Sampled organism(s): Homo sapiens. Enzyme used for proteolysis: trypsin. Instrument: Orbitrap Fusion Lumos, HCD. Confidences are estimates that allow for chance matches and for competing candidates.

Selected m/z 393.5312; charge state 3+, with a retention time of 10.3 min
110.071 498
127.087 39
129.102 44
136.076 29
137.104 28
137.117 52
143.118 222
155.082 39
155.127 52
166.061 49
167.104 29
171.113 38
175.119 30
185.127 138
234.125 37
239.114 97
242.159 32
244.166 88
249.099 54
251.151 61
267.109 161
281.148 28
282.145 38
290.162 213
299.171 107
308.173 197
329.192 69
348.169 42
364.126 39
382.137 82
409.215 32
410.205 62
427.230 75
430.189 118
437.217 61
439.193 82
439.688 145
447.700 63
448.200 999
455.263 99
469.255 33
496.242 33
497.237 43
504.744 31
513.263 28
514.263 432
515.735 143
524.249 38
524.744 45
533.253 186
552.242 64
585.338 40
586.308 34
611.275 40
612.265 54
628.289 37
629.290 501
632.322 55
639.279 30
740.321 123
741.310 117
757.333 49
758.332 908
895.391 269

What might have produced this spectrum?
LGIHEDSQNR[Label:13C(6)15N(4)] 0.99

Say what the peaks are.
110.071 -> H immonium; 143.118 -> a2; 171.113 -> b2; 185.127 -> y1; 239.114 -> HE-28 internal; 249.099 -> HE-18 internal; 251.151 -> IH internal; 267.109 -> HE internal; 282.145 -> y2-17; 299.171 -> y2; 308.173 -> GIH internal; 364.126 -> HED-18 internal; 382.137 -> HED internal; 410.205 -> y3-17; 427.230 -> y3; 437.217 -> GIHE internal; 439.193 -> y7-18(2+); 439.688 -> y7-17(2+); 448.200 -> y7(2+); 497.237 -> y4-17; 504.744 -> y8(2+); 514.263 -> y4; 524.249 -> y9-18(2+); 524.744 -> y9-17(2+); 533.253 -> y9(2+); 611.275 -> y5-18; 612.265 -> y5-17; 629.290 -> y5; 740.321 -> y6-18; 741.310 -> y6-17; 758.332 -> y6; 895.391 -> y7

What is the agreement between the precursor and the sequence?
The calculated value is m/z 393.5311, and the resulting error is +0.2 ppm.

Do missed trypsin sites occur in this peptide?
The peptide contains none.

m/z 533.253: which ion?
That peak, m/z 533.253, is y9(2+): the last 9 residues (GIHEDSQNR), charge 2+.